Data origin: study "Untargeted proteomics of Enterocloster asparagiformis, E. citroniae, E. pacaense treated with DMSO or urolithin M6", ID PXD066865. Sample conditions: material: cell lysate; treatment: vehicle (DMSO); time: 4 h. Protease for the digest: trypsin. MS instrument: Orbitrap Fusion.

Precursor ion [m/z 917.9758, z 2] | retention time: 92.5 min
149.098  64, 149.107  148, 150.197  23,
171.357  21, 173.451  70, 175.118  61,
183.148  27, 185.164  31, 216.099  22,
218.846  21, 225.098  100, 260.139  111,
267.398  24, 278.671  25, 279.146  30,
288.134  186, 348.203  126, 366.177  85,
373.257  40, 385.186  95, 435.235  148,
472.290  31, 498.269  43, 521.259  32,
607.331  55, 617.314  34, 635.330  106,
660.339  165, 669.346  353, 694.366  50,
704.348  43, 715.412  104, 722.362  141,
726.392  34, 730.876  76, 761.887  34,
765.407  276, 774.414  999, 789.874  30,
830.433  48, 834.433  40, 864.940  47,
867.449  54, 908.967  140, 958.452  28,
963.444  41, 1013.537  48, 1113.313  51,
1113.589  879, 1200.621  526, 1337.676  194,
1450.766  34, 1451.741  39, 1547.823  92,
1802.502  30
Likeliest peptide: TWPLHSPSVDNVEVVR
Confidence: confident
Molecular formula: C82H127N23O25; Calculated mass: 1833.9373 Da; Precursor error: -0.2 ppm; Explained intensity: 82%; Backbone bonds with an ion: 10 of 15; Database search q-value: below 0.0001; Neutral mass: 1833.937 Da; Stretches of unproven order: P7-V9, N11-E13
What each peak is: 774.414 y14 2+, 1113.589 y10, 1200.621 y11, 669.346 y12 2+, 765.407 y14-H2O 2+, 1337.676 y12, 288.134 b2, 660.339 y12-H2O 2+, 435.235 internal PLHS, 722.362 b6, 908.967 p-H2O 2+, 348.203 internal PLH, 260.139 a2, 635.330 b5, 715.412 y6, 225.098 internal HS, 385.186 b3, 1547.823 y14, 175.118 y1, 607.331 a5, 867.449 y15 2+, 694.366 a6, 830.433 y7, 704.348 b6-H2O, 498.269 b4, 373.257 y3, 617.314 b5-H2O, 1450.766 y13